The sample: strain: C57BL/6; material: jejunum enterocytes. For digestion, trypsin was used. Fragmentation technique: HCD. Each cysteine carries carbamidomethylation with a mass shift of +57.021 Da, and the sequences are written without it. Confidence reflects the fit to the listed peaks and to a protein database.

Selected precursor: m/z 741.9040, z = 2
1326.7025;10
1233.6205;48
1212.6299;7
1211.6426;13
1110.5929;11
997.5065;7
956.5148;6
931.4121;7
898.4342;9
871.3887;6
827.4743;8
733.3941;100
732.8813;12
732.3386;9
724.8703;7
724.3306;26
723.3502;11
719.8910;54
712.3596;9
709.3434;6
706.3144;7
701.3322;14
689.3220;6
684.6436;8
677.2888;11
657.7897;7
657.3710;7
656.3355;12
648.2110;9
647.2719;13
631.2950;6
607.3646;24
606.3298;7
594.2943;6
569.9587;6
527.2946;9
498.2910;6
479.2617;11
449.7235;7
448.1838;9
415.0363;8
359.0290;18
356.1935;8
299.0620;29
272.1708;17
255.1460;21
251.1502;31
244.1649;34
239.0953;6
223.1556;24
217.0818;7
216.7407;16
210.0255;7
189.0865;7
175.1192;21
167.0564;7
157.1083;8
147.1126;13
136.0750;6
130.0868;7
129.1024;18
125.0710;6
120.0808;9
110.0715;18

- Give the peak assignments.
  175.1192 (y1); 272.1708 (y2); 827.4743 (y7); 956.5148 (y8); 1326.7025 (y11); 527.2946 (b4); 656.3355 (b5); 898.4342 (b7); 449.7235 (b7^2); 997.5065 (b8); 1110.5929 (b9); 1211.6426 (b10); 157.1083 (y1-H2O); 255.1460 (y2-NH3); 356.1935 (y3-NH3); 733.3941 (prec-NH3^2)

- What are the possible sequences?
  RLQEENQVITPR
Confidence in the match: 99%
Next best: none found

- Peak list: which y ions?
  y1, y2, y7, y8 and y11.